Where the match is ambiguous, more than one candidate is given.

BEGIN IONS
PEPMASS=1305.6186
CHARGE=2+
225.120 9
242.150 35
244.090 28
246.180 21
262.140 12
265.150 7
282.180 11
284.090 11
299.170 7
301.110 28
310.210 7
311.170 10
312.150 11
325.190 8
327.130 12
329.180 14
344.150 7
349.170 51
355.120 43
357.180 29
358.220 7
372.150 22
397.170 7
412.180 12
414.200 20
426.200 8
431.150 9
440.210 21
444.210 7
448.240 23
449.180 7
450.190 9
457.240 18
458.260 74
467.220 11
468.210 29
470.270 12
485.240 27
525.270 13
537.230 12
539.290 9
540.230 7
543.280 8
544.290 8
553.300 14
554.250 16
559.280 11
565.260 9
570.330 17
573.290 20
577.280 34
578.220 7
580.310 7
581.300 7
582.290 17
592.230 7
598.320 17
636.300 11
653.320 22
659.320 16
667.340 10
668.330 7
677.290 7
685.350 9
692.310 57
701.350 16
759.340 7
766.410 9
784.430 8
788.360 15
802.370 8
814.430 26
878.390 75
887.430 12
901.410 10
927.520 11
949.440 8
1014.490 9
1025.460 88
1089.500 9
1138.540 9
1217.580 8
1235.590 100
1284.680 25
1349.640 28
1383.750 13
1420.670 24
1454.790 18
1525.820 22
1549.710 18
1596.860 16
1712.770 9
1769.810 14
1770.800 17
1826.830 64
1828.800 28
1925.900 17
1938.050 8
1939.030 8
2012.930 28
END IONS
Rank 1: LQGDALSVGGYEANPIFWDEVSDK
Match confidence: very strong
Elemental formula: C117H172N28O40
Calculated mass: 2609.2286 Da
Matched intensity: 56%
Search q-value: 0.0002
Organism: Rattus norvegicus
Observed mass: 2609.223 Da
Order taken from the database: L1-Q2, D23-K24
Identified fragments:
225.120	b2-NH3
242.150	b2
262.140	y2
299.170	b3
325.190	int. NPI
349.170	y3
357.180	int. GDAL
372.150	int. QGDA
397.170	b4-NH3
412.180	int. EANP
414.200	b4
448.240	y4
449.180	int. FWD
457.240	a5
467.220	b5-H2O
468.210	b5-NH3
485.240	b5
544.290	int. PIFW
559.280	y5-H2O
577.280	y5
580.310	b6-H2O
581.300	b6-NH3
598.320	b6
659.320	int. PIFWD
667.340	b7-H2O
668.330	b7-NH3
685.350	b7
692.310	y6
766.410	b8-H2O
784.430	b8
788.360	int. PIFWDE
878.390	y7
1025.460	y8
1138.540	y9
1217.580	y10-H2O
1235.590	y10
1349.640	y11
1420.670	y12
1549.710	y13
1712.770	y14
1769.810	y15
1770.800	y15 13C
1826.830	y16
1925.900	y17
2012.930	y18

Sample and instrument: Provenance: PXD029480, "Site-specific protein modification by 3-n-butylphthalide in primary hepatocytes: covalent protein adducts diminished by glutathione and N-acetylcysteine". The sample was prepared from Rattus norvegicus. Protease used: trypsin. Note that the instrument was Q Exactive HF-X.